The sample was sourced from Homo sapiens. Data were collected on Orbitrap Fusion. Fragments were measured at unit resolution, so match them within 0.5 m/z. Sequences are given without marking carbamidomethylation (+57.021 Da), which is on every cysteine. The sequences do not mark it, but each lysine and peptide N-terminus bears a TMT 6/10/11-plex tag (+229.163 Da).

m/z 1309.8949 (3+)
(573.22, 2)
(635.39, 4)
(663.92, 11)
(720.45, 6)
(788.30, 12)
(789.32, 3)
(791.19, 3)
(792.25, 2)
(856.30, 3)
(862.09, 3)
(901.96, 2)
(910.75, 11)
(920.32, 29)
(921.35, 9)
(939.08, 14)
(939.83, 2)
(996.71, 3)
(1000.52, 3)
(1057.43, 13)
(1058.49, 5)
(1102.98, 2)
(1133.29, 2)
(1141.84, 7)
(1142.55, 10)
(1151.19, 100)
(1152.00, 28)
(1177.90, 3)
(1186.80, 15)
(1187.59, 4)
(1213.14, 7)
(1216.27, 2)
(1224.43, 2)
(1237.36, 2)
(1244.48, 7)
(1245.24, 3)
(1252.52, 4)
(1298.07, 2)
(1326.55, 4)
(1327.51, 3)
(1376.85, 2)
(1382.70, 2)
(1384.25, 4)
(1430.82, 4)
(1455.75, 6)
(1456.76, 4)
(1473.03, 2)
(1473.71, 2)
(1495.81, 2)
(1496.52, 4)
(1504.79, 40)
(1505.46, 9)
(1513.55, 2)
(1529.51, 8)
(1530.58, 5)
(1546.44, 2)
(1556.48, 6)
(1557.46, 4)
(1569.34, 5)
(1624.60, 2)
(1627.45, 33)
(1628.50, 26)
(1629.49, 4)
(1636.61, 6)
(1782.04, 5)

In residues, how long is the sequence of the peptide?
The peptide has 36 residues.

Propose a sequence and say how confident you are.
GGGGDM(+15.99)AEPS(+79.97)EAGDAPPDDGPPGELGPDGPDGPEEK
ID confidence: near certain, 99%
Could also be: none found

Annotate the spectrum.
1151.19  y21^2
1504.79  y28^2
1627.45  b15
920.32  b8
1628.50  b15 13C
1186.80  y22^2
939.08  y17^2
1057.43  y8
788.30  y5
663.92  y11^2
921.35  b8 13C
1529.51  b15-H3PO4
1556.48  b14
1058.49  y8 13C
1530.58  b15-H3PO4 13C
1326.55  y11
635.39  y10^2
1557.46  b14 13C
1000.52  y7
789.32  y5 13C
791.19  b7
1327.51  y11 13C
573.22  b5

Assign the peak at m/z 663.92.
Ion y11^2 is the peak at m/z 663.92: the last 11 residues (GPDGPDGPEEK), charge 2+.

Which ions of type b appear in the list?
b5, b7, b8, b14 and b15.

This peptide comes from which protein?
U1 small nuclear ribonucleoprotein 70 kDa (SNRNP70, P08621), residues 311 to 346.